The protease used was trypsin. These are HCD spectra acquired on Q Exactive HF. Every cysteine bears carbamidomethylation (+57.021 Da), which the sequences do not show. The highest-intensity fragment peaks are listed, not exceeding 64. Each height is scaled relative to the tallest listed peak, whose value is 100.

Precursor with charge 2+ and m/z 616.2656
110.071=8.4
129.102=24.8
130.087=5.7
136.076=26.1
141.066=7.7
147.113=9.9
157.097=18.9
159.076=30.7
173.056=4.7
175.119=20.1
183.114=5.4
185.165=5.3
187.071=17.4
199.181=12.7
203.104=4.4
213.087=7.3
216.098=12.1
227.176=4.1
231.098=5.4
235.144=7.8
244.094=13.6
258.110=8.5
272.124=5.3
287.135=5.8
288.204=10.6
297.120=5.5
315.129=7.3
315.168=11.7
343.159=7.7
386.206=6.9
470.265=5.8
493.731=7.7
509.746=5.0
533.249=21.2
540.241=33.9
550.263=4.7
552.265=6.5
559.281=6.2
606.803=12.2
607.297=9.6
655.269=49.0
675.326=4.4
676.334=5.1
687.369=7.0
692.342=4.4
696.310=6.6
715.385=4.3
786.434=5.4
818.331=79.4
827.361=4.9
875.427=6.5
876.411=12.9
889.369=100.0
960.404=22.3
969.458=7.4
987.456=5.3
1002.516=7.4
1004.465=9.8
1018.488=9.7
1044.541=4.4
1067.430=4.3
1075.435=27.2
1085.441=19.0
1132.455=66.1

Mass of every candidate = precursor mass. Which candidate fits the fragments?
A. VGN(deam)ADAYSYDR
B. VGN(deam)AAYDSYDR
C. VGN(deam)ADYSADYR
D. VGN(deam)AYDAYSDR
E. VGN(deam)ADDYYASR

Option B.

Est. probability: 99%
Ion assignments:
175.119 y1 +R
540.241 y4 +SYD
655.269 y5 +D
818.331 y6 +Y
889.369 y7 +A
960.404 y8 +A
1075.435 y9 +N(deam)
1132.455 y10 +G
157.097 b2 +VG
272.124 b3 +N(deam)
343.159 b4 +A
129.102 a2
315.168 a4
159.076 int. N(deam)A-CO
173.056 int. GN(deam)
187.071 int. N(deam)A
244.094 int. GN(deam)A
258.110 int. N(deam)AA
315.129 int. GN(deam)AA
136.076 imm. Y